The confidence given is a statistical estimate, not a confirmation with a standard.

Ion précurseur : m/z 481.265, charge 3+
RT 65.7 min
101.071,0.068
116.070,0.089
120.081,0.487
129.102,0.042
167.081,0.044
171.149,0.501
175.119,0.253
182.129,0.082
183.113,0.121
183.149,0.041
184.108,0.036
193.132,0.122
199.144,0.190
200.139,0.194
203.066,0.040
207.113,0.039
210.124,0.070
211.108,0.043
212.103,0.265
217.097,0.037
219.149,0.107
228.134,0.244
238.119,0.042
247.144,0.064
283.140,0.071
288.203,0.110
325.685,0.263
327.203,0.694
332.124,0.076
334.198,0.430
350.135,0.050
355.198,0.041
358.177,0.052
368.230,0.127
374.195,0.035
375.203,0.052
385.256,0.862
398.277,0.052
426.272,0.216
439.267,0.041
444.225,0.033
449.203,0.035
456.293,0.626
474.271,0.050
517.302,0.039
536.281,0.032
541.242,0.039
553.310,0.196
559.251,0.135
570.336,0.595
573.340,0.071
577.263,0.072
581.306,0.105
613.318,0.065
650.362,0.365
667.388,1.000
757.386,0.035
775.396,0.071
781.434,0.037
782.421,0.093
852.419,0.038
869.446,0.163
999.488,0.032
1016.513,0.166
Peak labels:
  175.119 y1 +R
  288.203 y2 +L
  385.256 y3 +P
  193.132 y3(2+)
  456.293 y4 +A
  570.336 y5 +N
  667.388 y6 +P
  334.198 y6(2+)
  782.421 y7 +D
  869.446 y8 +S
  1016.513 y9 +F
  199.144 b2 +VV
  327.203 b3 +Q
  426.272 b4 +V
  573.340 b5 +F
  775.396 b7 +SD
  368.230 y3-17
  439.267 y4-17
  553.310 y5-17
  650.362 y6-17
  325.685 y6-17(2+)
  852.419 y8-17
  999.488 y9-17
  613.318 y11-18(2+)
  757.386 b7-18
  171.149 a2
  398.277 a4
  184.108 internal-PN-28
  200.139 internal-VQ-28
  203.066 internal-SD
  212.103 internal-PN
  219.149 internal-VF-28
  228.134 internal-VQ
  247.144 internal-VF
  283.140 internal-PNA
  332.124 internal-FSD-18
  350.135 internal-FSD
  375.203 internal-QVF
  449.203 internal-VFSD
  474.271 internal-VQVF
  101.071 imm. Q
  120.081 imm. F
Possible peptides:
  VVQVFSDPNAPLR (0.99)
Mods: none
Formula: C65H104N18O19
Intensity explained: 88%
Bond coverage: 11 of 12
Source protein: NAD(P)-binding domain-containing protein (KIW84_075688, A0A9D4ZZT6)
Position in protein: 330-342
Organism: Pisum sativum
Order not shown by the fragments: none

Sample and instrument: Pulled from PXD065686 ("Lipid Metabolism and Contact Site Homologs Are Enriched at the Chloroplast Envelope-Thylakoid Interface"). Derived from Lathyrus oleraceus. Sample conditions: material: chloroplast membrane fraction; extract: sucrose gradient membrane fraction, in-gel tryptic digest. Digestion: trypsin. The measurements were made on Orbitrap Eclipse.